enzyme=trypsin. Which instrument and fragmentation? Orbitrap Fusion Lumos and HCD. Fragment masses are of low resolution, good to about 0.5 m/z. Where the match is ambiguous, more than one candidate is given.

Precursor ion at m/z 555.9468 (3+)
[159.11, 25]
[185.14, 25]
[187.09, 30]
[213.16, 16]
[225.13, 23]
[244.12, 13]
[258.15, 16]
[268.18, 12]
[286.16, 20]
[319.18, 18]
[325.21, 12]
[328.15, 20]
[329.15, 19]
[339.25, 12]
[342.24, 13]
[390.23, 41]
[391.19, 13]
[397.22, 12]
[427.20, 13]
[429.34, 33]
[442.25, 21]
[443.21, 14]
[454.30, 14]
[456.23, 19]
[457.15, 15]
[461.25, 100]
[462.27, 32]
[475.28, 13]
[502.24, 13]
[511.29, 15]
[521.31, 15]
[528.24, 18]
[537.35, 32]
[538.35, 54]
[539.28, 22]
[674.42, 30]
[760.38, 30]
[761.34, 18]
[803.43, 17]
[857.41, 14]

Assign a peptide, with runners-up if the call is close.
LVDVFSAMENVAAGSR 0.99

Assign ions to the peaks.
y3 at 319.18 | y4 at 390.23 | y5 at 461.25 | y8 at 803.43 | b2 at 213.16 | b3 at 328.15 | b4 at 427.20 | y2-H2O at 244.12 | a2 at 185.14 | y7 or b13²⁺ at 674.42 | y4+i at 391.19 | y5+i at 462.27

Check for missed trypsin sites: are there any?
No missed cleavages.

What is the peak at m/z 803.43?
m/z 803.43 = y8; the last 8 residues (ENVAAGSR), charge 1+.

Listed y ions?
y3, y4, y5 and y8.

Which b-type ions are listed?
b2, b3 and b4.